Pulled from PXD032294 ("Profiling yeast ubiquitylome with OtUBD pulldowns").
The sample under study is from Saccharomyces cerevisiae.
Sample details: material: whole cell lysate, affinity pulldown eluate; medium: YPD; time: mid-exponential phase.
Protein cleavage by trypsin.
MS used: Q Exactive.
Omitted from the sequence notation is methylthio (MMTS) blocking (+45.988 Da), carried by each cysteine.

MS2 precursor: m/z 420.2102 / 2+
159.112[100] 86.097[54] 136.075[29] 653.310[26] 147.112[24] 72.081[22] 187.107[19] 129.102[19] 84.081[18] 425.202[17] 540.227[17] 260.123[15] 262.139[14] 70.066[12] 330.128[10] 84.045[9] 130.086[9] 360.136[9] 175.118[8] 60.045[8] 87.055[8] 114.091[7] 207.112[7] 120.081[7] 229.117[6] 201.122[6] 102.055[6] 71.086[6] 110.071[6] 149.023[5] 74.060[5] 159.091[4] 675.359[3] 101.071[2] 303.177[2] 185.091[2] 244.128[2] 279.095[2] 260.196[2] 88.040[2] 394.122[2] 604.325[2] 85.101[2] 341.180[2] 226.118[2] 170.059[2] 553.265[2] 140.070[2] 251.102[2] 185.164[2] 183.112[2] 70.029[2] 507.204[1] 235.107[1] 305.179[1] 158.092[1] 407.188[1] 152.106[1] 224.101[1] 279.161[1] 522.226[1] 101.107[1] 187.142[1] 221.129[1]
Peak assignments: 60.045 a1, 72.081 immonium V, 84.081 immonium K-NH3, 86.097 immonium L/I, 88.040 immonium D, 101.107 immonium K, 129.102 y1-H2O, 130.086 y1-NH3, 136.075 immonium Y, 147.112 y1, 159.112 a2, 187.107 b2, 201.122 ID-CO internal, 229.117 ID internal, 244.128 y2-H2O, 251.102 DY-CO internal, 262.139 y2, 279.095 DY internal, 394.122 DYD internal, 407.188 y3-H2O, 425.202 y3, 507.204 IDYD internal, 540.227 y4, 653.310 y5
Proposed peptides:
* SVIDYDK: 99%
Formula: C37H58N8O14; Calculated monoisotopic mass: 838.4072 Da; Bond coverage: 5 of 6; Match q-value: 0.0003; Measured neutral mass: 838.406 Da